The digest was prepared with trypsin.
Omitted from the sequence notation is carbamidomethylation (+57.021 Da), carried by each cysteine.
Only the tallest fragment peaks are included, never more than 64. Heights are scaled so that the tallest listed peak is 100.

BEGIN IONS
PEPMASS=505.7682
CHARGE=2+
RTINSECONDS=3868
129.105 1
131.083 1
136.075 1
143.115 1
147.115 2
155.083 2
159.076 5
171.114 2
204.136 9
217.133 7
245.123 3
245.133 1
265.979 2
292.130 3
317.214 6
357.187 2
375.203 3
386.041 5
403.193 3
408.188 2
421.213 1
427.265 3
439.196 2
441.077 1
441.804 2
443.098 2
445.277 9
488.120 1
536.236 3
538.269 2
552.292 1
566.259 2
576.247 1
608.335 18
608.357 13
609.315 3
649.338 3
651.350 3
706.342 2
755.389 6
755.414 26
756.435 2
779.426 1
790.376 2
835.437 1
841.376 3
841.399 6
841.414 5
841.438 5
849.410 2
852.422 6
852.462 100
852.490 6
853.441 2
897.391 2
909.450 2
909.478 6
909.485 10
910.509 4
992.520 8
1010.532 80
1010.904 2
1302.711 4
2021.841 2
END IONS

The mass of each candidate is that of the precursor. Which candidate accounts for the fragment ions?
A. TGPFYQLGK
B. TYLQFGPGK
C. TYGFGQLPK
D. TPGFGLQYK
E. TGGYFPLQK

Candidate A: TGPFYQLGK. Counting the matched b and y ions gives 11 for A, 3 for B, 2 for C, 5 for D and 4 for E.

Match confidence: 99%
Peaks accounted for: 131.083 (a2+) | 136.075 (immonium Y) | 147.115 (y1+) | 155.083 (internal GP) | 159.076 (b2+) | 171.114 (internal LG) | 204.136 (y2+) | 292.130 (internal YQ) | 317.214 (y3+) | 375.203 (a4+) | 403.193 (b4+) | 427.265 (y4-H2O+) | 439.196 (internal FYQ) | 445.277 (y4+) | 538.269 (a5+) | 566.259 (b5+) | 608.335 (y5+) | 649.338 (internal PFYQL) | 755.414 (y6+) | 790.376 (b7-NH3+) | 835.437 (y7-NH3+) | 852.462 (y7+) | 909.485 (y8+) | 1010.532 (p+)